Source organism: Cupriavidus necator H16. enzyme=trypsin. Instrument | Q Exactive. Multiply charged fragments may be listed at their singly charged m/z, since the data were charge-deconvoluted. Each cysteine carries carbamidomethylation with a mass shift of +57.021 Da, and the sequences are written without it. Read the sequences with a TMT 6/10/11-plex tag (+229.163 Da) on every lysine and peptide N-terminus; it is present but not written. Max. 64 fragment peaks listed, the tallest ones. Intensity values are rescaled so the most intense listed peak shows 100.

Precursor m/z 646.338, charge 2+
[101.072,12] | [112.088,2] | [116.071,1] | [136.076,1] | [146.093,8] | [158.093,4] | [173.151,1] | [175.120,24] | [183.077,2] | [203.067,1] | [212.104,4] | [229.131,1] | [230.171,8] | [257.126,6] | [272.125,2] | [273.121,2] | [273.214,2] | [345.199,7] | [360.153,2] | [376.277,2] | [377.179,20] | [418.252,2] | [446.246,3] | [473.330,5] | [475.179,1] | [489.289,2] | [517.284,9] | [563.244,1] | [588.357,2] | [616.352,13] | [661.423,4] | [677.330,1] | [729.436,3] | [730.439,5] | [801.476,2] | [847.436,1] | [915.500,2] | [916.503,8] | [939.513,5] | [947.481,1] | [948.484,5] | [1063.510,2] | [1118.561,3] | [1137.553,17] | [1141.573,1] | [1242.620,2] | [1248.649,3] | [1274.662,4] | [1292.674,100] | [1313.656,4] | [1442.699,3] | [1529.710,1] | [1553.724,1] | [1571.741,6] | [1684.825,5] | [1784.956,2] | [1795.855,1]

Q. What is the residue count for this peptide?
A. Its length is 10 residues.

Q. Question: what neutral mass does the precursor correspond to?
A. First m/z − 1.00728, then × 2: 1290.661 Da.

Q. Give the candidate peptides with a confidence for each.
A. DTAVLADSDR - very strong

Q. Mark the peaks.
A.
175.120  y1+
377.179  y3+
563.244  y5+
947.481  y9+
345.199  b1+
446.246  b2+
517.284  b3+
616.352  b4+
729.436  b5+
915.500  b7+
158.093  y1-NH3+
273.121  y2-NH3+
360.153  y3-NH3+
475.179  y4-NH3+
418.252  a2+
489.289  a3+
588.357  a4+
112.088  imm R-NH3
230.171  whole tag